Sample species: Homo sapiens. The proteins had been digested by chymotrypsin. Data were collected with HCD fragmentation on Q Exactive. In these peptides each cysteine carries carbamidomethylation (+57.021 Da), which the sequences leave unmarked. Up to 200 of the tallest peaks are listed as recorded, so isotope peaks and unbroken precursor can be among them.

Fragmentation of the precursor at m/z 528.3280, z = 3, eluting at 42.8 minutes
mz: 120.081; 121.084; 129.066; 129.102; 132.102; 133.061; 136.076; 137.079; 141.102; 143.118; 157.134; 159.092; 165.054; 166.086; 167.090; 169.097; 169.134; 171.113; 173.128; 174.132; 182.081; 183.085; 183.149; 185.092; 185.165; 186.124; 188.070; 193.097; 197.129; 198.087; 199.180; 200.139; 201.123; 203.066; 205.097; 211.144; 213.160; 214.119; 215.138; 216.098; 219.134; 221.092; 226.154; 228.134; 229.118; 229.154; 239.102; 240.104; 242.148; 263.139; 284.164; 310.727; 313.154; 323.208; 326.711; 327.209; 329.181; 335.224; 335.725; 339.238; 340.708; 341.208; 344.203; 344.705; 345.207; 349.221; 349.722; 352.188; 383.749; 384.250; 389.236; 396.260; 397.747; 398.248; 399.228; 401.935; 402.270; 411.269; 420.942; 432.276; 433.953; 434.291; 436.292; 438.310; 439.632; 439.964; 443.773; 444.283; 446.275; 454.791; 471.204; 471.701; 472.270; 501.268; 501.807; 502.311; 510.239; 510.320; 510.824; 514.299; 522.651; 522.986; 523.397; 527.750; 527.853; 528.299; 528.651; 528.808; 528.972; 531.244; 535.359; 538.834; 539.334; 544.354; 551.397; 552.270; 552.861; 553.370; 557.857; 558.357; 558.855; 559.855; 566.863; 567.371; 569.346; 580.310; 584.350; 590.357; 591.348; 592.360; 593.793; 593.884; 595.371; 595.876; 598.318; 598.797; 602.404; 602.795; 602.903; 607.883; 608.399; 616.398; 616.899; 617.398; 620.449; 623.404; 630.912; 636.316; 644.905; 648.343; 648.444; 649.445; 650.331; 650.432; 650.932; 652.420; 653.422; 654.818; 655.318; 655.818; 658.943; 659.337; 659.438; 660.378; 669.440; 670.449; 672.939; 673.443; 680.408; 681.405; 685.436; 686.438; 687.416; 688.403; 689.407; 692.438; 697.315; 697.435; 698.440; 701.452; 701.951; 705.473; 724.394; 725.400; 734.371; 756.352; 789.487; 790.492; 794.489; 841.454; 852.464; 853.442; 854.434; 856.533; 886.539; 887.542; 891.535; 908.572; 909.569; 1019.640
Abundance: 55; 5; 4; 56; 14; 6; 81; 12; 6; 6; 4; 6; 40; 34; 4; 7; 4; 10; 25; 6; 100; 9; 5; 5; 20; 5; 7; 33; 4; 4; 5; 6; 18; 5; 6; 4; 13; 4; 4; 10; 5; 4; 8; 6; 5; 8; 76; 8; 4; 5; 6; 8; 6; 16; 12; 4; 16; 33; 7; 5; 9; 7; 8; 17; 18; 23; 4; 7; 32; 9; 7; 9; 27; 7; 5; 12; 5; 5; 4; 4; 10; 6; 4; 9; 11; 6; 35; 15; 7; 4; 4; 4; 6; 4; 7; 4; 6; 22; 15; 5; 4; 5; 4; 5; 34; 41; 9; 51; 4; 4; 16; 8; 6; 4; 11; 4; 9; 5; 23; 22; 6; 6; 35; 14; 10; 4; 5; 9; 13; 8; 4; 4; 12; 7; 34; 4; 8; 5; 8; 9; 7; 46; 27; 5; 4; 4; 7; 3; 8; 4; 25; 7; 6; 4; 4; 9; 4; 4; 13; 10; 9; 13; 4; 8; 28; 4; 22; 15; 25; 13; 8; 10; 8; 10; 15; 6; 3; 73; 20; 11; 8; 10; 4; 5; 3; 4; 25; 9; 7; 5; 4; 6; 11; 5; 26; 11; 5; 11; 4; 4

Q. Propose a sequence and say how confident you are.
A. KERLGLPPKIVIGY (confidence 0.99)

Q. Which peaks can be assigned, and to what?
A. y1 +Y (182.081), y2 +G (239.102), y3 +I (352.188), y6 +KIV (692.438), y7 +P (789.487), y8 +P (886.539), y8^2 (443.773), b5 (584.350), b6 +L (697.435), b6^2 (349.221), b7 +P (794.489), b7^2 (397.747), b8 +P (891.535), b8^2 (446.275), b9 +K (1019.640), b9^2 (510.320), b10^2 +I (566.863), b11^2 +V (616.398), b12^2 +I (672.939), b13^2 +G (701.452), y2-H2O (221.092), b5-NH3^2 (284.164), b6-NH3 (680.408), b6-NH3^2 (340.708), b7-NH3^2 (389.236), b9-NH3^2 (501.807), b10-H2O^2 (557.857), b11-NH3^2 (607.883), a6 (669.440), p-NH3^3 (522.651), internal LG-CO (143.118), internal LG (171.113), internal LP-CO (183.149), internal IV-CO (185.165), internal LP (211.144), internal IV (213.160), internal PK (226.154), internal PPK (323.208), internal PKI (339.238), internal LPPK (436.292), internal PKIV (438.310), internal PPKIV (535.359), internal PPKIVI (648.444), imm. Y (136.076), imm. Y isotope (137.079), y1 isotope (183.085), y2 isotope (240.104), b6-NH3^2 isotope (341.208), b6^2 isotope (349.722), b7^2 isotope (398.248), b9-NH3^2 isotope (502.311), b9^2 isotope (510.824), p-NH3^3 isotope (522.986), b10-H2O^2 isotope (558.357), b10-H2O^2 2nd isotope (558.855), b11^2 isotope (616.899), b11^2 2nd isotope (617.398), internal PPKIVI isotope (649.445), a6 isotope (670.449), b12^2 isotope (673.443), b6 isotope (698.440), b13^2 isotope (701.951), y7 isotope (790.492), y8 isotope (887.542)

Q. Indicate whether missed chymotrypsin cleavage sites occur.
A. The missed-cleavage count is 1, with no cut after L4.